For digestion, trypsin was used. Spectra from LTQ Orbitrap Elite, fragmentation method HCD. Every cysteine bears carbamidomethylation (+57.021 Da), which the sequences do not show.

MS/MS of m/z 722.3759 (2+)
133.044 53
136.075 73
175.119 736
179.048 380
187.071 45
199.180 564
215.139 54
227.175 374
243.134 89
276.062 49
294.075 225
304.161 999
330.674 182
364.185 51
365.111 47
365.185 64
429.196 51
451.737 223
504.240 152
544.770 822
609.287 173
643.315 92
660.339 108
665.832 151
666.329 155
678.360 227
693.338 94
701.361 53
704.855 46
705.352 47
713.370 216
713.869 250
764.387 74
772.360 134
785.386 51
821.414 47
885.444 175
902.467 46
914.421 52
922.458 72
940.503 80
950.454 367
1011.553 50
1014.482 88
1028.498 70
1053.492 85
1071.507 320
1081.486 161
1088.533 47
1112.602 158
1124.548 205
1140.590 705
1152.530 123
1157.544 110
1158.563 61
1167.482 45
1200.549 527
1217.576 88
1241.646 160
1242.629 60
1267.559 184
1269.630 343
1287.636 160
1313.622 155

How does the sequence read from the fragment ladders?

With m/z 722.3759 and charge 2+, the precursor has a neutral mass of 1442.737 Da.

y series, read from the C-terminus, starting from water plus a proton (19.018):
y1 175.119: +156.101 = R
y2 304.161: +129.042 = E
y4 504.240: +200.079 = a gap that may be A + E (this step gives no order)
y5 660.339: +156.099 = R
y7 902.467: +242.128 = a gap that may be E + L/I, or K + N (this step gives no order)
y? 1088.533: +186.066 = a gap that may be W, or A + D, or E + G (this step gives no order)
y? 1217.576: +129.043 = E
Whole peptide (MH+) minus the last y ion: 226.17 = possibly L/I + L/I

b series read N-terminus first; origin at a proton (1.007):
b2 227.175: +226.168 = possibly L/I + L/I
b? 940.503: +713.328 = an unassigned stretch
b? 1011.553: +71.050 = A
b? 1140.590: +129.037 = E
b? 1269.630: +129.040 = E
The last b ion falls 156.10 short of MH+ minus water, which corresponds to R

Partial sequence: [gap 226.168]E[gap 186.066][gap 242.128]RAEER.

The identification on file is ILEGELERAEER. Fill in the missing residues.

IL accounts for the 226.168 gap (calc. 226.168).
GE accounts for the 186.066 gap (calc. 186.064).
LE accounts for the 242.128 gap (calc. 242.127).
The whole peptide comes to 1442.737 Da, against 1442.737 measured.

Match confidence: 99%
Fragment matches: [(175.119, "y1"), (304.161, "y2"), (504.240, "y4"), (660.339, "y5"), (902.467, "y7"), (451.737, "y7++"), (1088.533, "y9"), (544.770, "y9++"), (1217.576, "y10"), (609.287, "y10++"), (665.832, "y11++"), (227.175, "b2"), (940.503, "b8"), (1011.553, "b9"), (1140.590, "b10"), (1269.630, "b11"), (643.315, "y5-NH3"), (772.360, "y6-NH3"), (885.444, "y7-NH3"), (1014.482, "y8-NH3"), (1071.507, "y9-NH3"), (1200.549, "y10-NH3"), (1313.622, "y11-NH3"), (199.180, "a2"), (713.370, "prec-H2O++"), (187.071, "int EG"), (215.139, "int LE-CO"), (243.134, "int LE"), (429.196, "int LEGE"), (666.329, "y11++ 13C"), (713.869, "prec-H2O++ 13C")]